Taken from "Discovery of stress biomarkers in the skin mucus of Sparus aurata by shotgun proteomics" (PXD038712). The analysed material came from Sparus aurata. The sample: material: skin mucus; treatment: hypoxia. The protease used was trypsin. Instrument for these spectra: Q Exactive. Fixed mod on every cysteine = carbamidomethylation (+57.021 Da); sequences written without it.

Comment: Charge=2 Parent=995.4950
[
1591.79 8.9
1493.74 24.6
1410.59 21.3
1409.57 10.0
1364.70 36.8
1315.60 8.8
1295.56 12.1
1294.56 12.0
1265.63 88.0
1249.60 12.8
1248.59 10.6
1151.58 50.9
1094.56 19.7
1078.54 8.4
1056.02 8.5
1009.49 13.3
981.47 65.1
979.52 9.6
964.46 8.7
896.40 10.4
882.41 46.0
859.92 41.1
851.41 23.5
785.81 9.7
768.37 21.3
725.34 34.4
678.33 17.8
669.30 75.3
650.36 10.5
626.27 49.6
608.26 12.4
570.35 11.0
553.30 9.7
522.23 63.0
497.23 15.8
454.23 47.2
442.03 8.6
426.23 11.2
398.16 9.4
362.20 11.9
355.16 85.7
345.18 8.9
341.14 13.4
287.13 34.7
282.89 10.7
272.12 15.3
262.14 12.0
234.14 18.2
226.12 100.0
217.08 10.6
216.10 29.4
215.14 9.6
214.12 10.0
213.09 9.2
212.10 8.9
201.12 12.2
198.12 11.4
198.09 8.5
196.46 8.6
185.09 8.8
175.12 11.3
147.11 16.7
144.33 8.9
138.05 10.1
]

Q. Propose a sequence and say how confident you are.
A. {"VGDPQEVNGIVNVFCQSK": "90%"}

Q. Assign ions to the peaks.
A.
int PQ: 226.12
y11: 1265.63
int PQE: 355.16
y5: 669.30
y8: 981.47
y4: 522.23
y10: 1151.58
b6: 626.27
int PQEV: 454.23
y7: 882.41
y15^2: 859.92
y12: 1364.70
b7: 725.34
int QS: 216.10
y13: 1493.74
y15-17^2: 851.41
y6: 768.37
y9: 1094.56
y2: 234.14
y1: 147.11
b5: 497.23
b3: 272.12
int DPQ: 341.14
b10: 1009.49
y11-17+i: 1249.60
b6-18: 608.26
y3: 362.20
int PQ-28: 198.12
y11-17: 1248.59
b9: 896.40
int VN: 214.12
int GDPQ: 398.16
int DP: 213.09
y3-17: 345.18
int DP-28: 185.09
int QS-18: 198.09

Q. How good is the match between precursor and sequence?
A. Calc. m/z 995.4886, error +6.5 ppm.

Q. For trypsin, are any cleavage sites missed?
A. Missed cleavages: none.

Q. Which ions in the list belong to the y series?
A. y1, y2, y3, y4, y5, y6, y7, y8, y9, y10, y11, y12, y13 and y15.